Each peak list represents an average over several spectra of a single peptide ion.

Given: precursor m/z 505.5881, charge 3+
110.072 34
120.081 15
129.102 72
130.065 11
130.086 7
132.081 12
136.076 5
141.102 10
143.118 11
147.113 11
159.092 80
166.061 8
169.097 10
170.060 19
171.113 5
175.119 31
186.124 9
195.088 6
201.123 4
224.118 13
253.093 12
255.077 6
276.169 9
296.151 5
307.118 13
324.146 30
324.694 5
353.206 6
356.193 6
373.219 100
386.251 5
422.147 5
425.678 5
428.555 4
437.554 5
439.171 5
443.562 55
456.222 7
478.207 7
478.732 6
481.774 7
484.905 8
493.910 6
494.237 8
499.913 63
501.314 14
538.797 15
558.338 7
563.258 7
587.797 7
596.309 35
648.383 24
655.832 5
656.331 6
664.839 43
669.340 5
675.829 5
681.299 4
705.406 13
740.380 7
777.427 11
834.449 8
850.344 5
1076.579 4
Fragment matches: 175.119 y1+ +R, 276.169 y2+ +T, 373.219 y3+ +P, 501.314 y4+ +K, 648.383 y5+ +F, 324.694 y5++, 777.427 y6+ +E, 481.774 y7++ +K(cam), 1076.579 y8+ +N, 538.797 y8++, 596.309 y9++ +D, 664.839 y10++ +H, 443.562 y10+++, 324.146 b2+ +WH, 439.171 b3+ +D, 356.193 y3-NH3+, 587.797 y9-NH3++, 655.832 y10-H2O++, 656.331 y10-NH3++, 850.344 b6-NH3+, 425.678 b6-NH3++, 563.258 b8-NH3++, 296.151 a2+, 499.913 precursor-NH3+++, 253.093 int. HD, 110.072 imm. H, 120.081 imm. F, 159.092 imm. W
Top hit: WHDNK(cam)EFKPTR [45%] / WHDNKE(cam)FKPTR [45%] / WHDNKEFK(cam)PTR [10%]
The fragments leave the site open.
From protein: Dipeptide-binding protein (dppA, P23847)
Position in protein: 101-111
Protein's organism: Escherichia coli

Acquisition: Species of origin: Escherichia coli. Fragmentation | HCD.